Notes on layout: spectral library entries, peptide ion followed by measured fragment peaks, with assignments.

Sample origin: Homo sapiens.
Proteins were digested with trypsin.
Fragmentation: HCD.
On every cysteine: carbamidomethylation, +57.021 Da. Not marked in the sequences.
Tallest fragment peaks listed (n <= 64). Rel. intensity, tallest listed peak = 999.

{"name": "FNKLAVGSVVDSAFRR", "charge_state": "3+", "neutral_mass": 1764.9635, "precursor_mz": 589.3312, "peaks": {"120.081": [308, "immonium F"], "129.103": 295, "143.118": [23, "internal AV-CO"], "171.113": [18, "internal AV"], "175.120": [100, "y1"], "185.129": [26, "internal LA"], "209.093": 38, "217.098": 103, "224.177": 21, "226.119": 153, "234.124": [25, "a2"], "243.146": [57, "b4-H2O++"], "245.093": [60, "b2-NH3"], "262.119": [104, "b2"], "318.683": [229, "y5++"], "355.178": 27, "356.231": [18, "internal NKL"], "372.204": [30, "b3-H2O"], "373.187": [90, "b3-NH3"], "384.228": 19, "390.215": [49, "b3"], "461.260": [21, "y3-NH3"], "468.261": 31, "480.255": 28, "485.289": [58, "b4-H2O"], "486.273": [52, "b4-NH3"], "496.619": 18, "496.952": 21, "502.293": [76, "y14+++"], "503.299": [130, "b4"], "518.784": [31, "y9++"], "523.285": 21, "529.305": 24, "534.971": 22, "540.308": [41, "y15+++"], "543.964": 23, "547.293": [264, "y10++"], "557.297": 22, "574.338": [32, "b5"], "577.652": 33, "583.656": [113, "precursor-NH3+++"], "596.827": [303, "y11++"], "619.336": [34, "y5-NH3"], "623.343": [26, "y12-H2O++"], "623.836": [18, "y12-NH3++"], "628.327": 27, "632.346": [999, "y12++"], "636.359": [194, "y5"], "679.879": [31, "y13-H2O++"], "688.888": [872, "y13++"], "693.878": 28, "734.361": [52, "y6-NH3"], "741.410": 24, "743.929": [20, "y14-H2O++"], "744.428": [35, "y14-NH3++"], "751.383": [26, "y6"], "752.935": [304, "y14++"], "809.956": [49, "y15++"], "815.439": 55, "833.430": [57, "y7-NH3"], "850.456": [18, "y7"], "869.508": 27, "1076.556": [49, "y10-NH3"], "1093.576": [18, "y10"]}}
How sure: almost certain, 99%

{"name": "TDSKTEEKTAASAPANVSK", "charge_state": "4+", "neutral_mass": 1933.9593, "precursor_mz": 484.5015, "peaks": {"111.045": 58, "115.087": 20, "120.082": 23, "125.523": 21, "129.056": 164, "129.066": 28, "129.103": [266, "y1-H2O"], "130.087": [19, "y1-NH3"], "141.103": [34, "internal AP-CO"], "145.099": [29, "internal TA-CO"], "147.066": 59, "147.114": [41, "y1"], "153.102": 23, "157.084": 27, "163.029": 35, "166.977": 22, "169.099": [57, "internal AP"], "171.078": 51, "173.094": [48, "internal TA"], "185.549": 23, "189.088": [66, "a2"], "198.125": 28, "199.059": 41, "216.136": [111, "y2-H2O"], "217.083": [171, "b2"], "234.146": [147, "y2"], "244.137": 31, "245.116": 31, "251.625": 24, "283.143": [171, "internal PAN"], "285.157": [28, "internal ANV"], "299.175": [40, "y6-H2O++"], "304.114": [35, "b3"], "308.179": [999, "y6++"], "333.215": [35, "y3"], "354.217": 70, "355.174": 54, "382.211": [49, "internal PANV"], "398.191": 46, "408.872": 40, "411.205": 50, "430.232": [30, "y4-NH3"], "447.259": [219, "y4"], "469.240": [39, "internal PANVS"], "496.015": 41, "501.271": [34, "y5-NH3"], "508.264": 36, "518.298": [425, "y5"], "521.269": 49, "546.262": [45, "b10++"], "572.272": 70, "597.341": [36, "y6-H2O"], "598.781": 37, "611.296": 36, "615.352": [792, "y6"], "616.364": 62, "616.803": 46, "617.305": 50, "625.306": [56, "b12++"], "638.316": 42, "651.818": [58, "b13-H2O++"], "791.348": [117, "b7"], "808.374": 48, "1709.761": 41}}
How sure: almost certain, 99%

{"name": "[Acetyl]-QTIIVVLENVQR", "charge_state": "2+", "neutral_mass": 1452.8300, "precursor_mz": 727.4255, "peaks": {"120.082": 32, "130.830": 32, "143.018": 35, "143.081": [70, "a1"], "175.118": [58, "y1"], "206.962": 32, "215.138": [49, "internal TI"], "227.172": [31, "internal II"], "236.103": 74, "244.129": [45, "a2"], "252.355": 29, "253.789": 32, "254.112": [268, "b2-H2O"], "272.123": [275, "b2"], "288.025": 30, "302.937": 38, "313.185": 40, "322.174": 42, "339.202": 57, "341.183": 53, "349.189": 48, "350.170": 120, "357.214": [106, "a3"], "367.196": [164, "b3-H2O"], "368.179": [121, "b3-NH3"], "385.207": [441, "b3"], "403.012": 36, "439.242": 36, "481.260": [87, "b4-NH3"], "484.914": 30, "498.290": [213, "b4"], "516.283": [123, "y4"], "549.486": 30, "566.934": 32, "580.331": [49, "b5-NH3"], "597.363": [108, "b5"], "619.995": 30, "630.146": 32, "645.328": [246, "y5"], "692.085": 30, "709.409": 239, "718.410": [127, "precursor-H2O++"], "758.412": [411, "y6"], "770.425": 30, "770.853": 31, "801.295": 39, "829.868": 49, "839.553": 34, "849.419": 41, "852.882": 36, "857.481": [787, "y7"], "862.257": 35, "873.394": 36, "875.483": 41, "889.172": 36, "912.450": 35, "928.141": 36, "941.884": 57, "956.549": [999, "y8"], "1069.631": [984, "y9"], "1182.710": [304, "y10"], "1236.052": 31, "1283.784": 60, "1377.358": 37}}
How sure: almost certain, 99%